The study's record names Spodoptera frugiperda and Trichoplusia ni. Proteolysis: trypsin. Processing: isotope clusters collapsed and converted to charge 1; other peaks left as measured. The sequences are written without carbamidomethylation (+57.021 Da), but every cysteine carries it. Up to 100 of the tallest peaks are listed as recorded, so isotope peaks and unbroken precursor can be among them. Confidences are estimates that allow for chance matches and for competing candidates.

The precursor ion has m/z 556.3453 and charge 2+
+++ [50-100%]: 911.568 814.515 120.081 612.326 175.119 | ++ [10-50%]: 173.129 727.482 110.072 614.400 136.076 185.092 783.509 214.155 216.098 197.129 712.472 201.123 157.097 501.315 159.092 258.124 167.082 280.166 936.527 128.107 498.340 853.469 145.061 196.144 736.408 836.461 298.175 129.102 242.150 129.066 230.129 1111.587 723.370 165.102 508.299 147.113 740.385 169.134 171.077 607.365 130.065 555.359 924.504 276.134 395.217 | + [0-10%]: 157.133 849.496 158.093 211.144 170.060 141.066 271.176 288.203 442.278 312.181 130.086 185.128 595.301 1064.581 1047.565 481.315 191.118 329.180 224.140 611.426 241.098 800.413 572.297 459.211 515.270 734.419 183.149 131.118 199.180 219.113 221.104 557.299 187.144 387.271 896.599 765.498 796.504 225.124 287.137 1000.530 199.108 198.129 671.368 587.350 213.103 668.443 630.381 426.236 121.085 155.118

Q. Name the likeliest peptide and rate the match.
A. {"VTPSLLNVIR": "secure, 99%"}

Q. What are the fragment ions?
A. y1 = 175.119; y2 = 288.203; y3 = 387.271; y4 = 501.315; y5 = 614.400; y6 = 727.482; y7 = 814.515; y8 = 911.568; b2 = 201.123; b3 = 298.175; y1-NH3 = 158.093; y2-NH3 = 271.176; y7-H2O = 796.504; b3-H2O = 280.166; a2 = 173.129
Probably co-isolated: SGALATLPLIR (2+), giving b2 = 145.061; b3 = 216.098; b4 = 329.180; y4 = 498.340; y5 = 611.426; y6 = 712.472; y7 = 783.509; y8 = 896.599